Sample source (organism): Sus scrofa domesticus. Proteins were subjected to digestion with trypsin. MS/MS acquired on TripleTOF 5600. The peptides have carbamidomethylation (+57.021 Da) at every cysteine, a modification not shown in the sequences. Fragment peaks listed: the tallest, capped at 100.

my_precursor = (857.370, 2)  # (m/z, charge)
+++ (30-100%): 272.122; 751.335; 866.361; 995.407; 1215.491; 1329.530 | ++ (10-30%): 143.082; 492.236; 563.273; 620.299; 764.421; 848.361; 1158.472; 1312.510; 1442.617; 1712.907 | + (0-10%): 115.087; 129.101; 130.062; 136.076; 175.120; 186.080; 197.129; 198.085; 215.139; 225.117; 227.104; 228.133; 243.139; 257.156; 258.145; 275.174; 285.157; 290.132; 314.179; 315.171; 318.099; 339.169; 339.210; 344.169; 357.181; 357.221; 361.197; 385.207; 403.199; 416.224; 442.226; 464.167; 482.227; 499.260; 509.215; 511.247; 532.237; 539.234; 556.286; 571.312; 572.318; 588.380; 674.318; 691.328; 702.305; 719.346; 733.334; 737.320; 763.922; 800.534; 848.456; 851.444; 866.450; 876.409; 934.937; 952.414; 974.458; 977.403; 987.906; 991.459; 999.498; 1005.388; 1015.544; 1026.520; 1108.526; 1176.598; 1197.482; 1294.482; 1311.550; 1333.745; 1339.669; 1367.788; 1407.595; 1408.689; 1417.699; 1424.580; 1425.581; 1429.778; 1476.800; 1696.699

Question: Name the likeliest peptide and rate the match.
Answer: AAELNGYEDMGAMWR (confident)

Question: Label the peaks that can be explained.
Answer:
m/z 175.120: y1
m/z 361.197: y2
m/z 492.236: y3
m/z 563.273: y4
m/z 620.299: y5
m/z 751.335: y6
m/z 866.361: y7
m/z 995.407: y8
m/z 1158.472: y9
m/z 1215.491: y10
m/z 1329.530: y11
m/z 1442.617: y12
m/z 143.082: b2
m/z 272.122: b3
m/z 385.207: b4
m/z 499.260: b5
m/z 719.346: b7
m/z 344.169: y2-NH3
m/z 977.403: y8-H2O
m/z 1197.482: y10-H2O
m/z 1312.510: y11-NH3
m/z 1425.581: y12-NH3
m/z 482.227: b5-NH3
m/z 702.305: b7-NH3
m/z 115.087: a2
m/z 848.361: parent-H2O^2
m/z 228.133: internal-LN
m/z 285.157: internal-LNG
m/z 136.076: imm(Y)

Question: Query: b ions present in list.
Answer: b2, b3, b4, b5 and b7.

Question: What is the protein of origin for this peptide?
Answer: Angiotensin-converting enzyme (LOC100515049, A0A5G2RC85), residues 210 to 224 (shared; other genes: 9).